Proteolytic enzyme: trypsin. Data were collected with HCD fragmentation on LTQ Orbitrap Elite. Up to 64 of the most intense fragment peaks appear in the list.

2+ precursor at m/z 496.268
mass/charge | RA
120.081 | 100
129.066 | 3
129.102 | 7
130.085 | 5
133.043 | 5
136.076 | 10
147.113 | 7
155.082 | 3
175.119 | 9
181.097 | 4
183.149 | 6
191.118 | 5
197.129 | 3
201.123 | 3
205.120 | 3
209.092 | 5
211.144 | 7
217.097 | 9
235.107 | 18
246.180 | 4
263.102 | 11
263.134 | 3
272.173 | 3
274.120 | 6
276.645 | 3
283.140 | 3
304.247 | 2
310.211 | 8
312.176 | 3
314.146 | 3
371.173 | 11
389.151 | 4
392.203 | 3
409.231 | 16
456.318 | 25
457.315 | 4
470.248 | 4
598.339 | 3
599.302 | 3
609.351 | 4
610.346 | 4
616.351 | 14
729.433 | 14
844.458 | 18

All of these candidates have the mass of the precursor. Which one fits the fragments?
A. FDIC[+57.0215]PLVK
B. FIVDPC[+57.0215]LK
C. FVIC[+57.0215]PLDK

A fits best. Tally of matched b and y ions: 7 for A, 2 for B and 2 for C.

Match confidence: confident, 99%
Fragment ions: 120.081: imm. F, 129.102: y1-H2O, 130.085: y1-NH3, 133.043: imm. C(cam), 147.113: y1, 183.149: int(PL-CO), 211.144: int(PL), 235.107: a2, 246.180: y2, 263.102: b2, 274.120: int(IC[+57.0215]), 310.211: int(PLV), 371.173: int(IC[+57.0215]P), 389.151: int(DIC[+57.0215]), 456.318: y4, 616.351: y5, 729.433: y6, 844.458: y7